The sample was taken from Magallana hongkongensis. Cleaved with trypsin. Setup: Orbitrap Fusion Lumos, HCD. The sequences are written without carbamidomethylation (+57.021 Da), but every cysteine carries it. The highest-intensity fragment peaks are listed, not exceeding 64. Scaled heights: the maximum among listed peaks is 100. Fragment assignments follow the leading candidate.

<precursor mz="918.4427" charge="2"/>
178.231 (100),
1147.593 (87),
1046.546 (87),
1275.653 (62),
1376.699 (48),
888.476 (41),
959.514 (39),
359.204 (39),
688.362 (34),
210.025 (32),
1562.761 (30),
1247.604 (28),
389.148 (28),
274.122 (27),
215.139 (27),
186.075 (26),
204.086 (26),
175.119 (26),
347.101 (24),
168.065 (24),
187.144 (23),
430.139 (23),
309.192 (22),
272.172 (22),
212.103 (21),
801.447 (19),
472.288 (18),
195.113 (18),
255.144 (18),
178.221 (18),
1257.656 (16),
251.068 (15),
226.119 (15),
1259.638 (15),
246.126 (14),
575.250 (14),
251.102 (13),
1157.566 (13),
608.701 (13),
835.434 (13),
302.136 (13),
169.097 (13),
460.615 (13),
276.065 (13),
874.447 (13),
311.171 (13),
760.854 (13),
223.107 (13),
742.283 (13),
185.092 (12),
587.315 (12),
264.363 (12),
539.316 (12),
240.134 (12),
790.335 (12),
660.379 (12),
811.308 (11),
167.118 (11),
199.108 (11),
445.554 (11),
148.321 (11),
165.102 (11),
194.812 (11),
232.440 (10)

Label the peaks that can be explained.
175.119 y1 | 185.092 internal SP | 187.144 internal IT-CO | 215.139 internal IT | 246.126 a2 | 255.144 y2-NH3 | 272.172 y2 | 274.122 b2 | 276.065 internal CD | 347.101 internal CDA | 359.204 y3 | 389.148 b3 | 472.288 y4 | 587.315 y5 | 688.362 y6 | 790.335 b7 | 801.447 y7 | 888.476 y8 | 959.514 y9 | 1046.546 y10 | 1147.593 y11 | 1275.653 y12 | 1376.699 y13 | 1562.761 y15

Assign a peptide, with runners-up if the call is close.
{"ICDATQTSASITDLSPR": 0.99}